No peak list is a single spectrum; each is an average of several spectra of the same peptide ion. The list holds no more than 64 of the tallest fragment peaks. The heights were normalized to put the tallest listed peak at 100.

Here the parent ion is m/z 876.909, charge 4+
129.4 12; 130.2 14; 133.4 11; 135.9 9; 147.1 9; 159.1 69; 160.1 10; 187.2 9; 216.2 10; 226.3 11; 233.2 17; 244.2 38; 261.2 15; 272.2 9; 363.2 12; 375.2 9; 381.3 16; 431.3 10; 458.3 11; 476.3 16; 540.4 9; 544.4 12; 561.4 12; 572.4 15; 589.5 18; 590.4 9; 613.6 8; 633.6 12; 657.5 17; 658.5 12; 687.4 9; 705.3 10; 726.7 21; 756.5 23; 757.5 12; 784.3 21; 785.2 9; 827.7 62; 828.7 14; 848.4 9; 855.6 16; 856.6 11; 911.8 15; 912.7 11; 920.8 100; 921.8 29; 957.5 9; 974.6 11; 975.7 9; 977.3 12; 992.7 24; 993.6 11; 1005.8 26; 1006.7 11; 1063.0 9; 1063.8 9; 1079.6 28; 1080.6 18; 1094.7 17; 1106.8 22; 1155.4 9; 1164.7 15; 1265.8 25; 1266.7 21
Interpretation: LFTNISGDGSWDSDGLWSDSVWSHVVFEHPK
Certainty: secure, 99%
Share of listed intensity explained: 66%; Cleavages seen: 18 of 30
Interpreted peaks: [(130.2, "y1-NH3"), (147.1, "y1"), (159.1, "immonium W"), (226.3, "y2-H2O"), (233.2, "a2"), (244.2, "y2"), (261.2, "b2"), (381.3, "y3"), (476.3, "b4"), (540.4, "y9 2+"), (572.4, "b5-NH3"), (589.5, "b5"), (590.4, "b5 isotope"), (633.6, "y10 2+"), (657.5, "y5"), (726.7, "y12 2+"), (756.5, "y6"), (757.5, "y6 isotope"), (827.7, "y14 2+"), (855.6, "y7"), (856.6, "y7 isotope"), (920.8, "y15 2+"), (974.6, "b10-H2O or y8-H2O"), (977.3, "y16 2+"), (992.7, "y8"), (993.6, "y8 isotope"), (1005.8, "y17 2+"), (1079.6, "y9"), (1080.6, "y9 isotope"), (1106.8, "y19 2+"), (1265.8, "y10"), (1266.7, "y10 isotope")]

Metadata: The specimen is from Zea mays. Fragmented by HCD. Fragment tolerance: 0.5 m/z.